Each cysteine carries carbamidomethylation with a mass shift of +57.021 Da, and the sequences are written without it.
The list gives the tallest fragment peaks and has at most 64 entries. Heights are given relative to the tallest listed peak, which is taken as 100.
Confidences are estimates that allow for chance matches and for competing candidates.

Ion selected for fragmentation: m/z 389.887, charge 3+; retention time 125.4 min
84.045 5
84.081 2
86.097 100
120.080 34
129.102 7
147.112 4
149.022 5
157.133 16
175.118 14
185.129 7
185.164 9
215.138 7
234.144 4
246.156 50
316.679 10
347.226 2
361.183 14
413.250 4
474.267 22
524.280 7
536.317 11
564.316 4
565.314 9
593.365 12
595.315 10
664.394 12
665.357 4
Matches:
#1 LPNAQAVLDAR	99%
Theoretical neutral mass: 1166.6408 Da; Intensity explained: 58%; Cleavages seen: 6 of 10; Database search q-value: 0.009; From protein: ATP-dependent RNA helicase DeaD (deaD, Q88LR1); Location: 373-383; Species: Pseudomonas putida; Neutral mass: 1166.639 Da; Order not fixed by the main ion series: L1-Q5
Ion assignments:
  175.118 y1
  246.156 y2
  361.183 y3
  474.267 y4
  524.280 b5
  595.315 b6
  84.045 immonium Q-NH3
  86.097 immonium L/I

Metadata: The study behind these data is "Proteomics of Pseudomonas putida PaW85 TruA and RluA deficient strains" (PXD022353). Sample: Pseudomonas putida KT2440. Recorded for this sample: strain: PaW85 (KT2440 isogenic); material: whole cells; genotype: rluA deletion; medium: M9 glucose + casamino acids; time: mid-log phase. Peptides were generated by digestion with trypsin. Instrument: LTQ Orbitrap XL.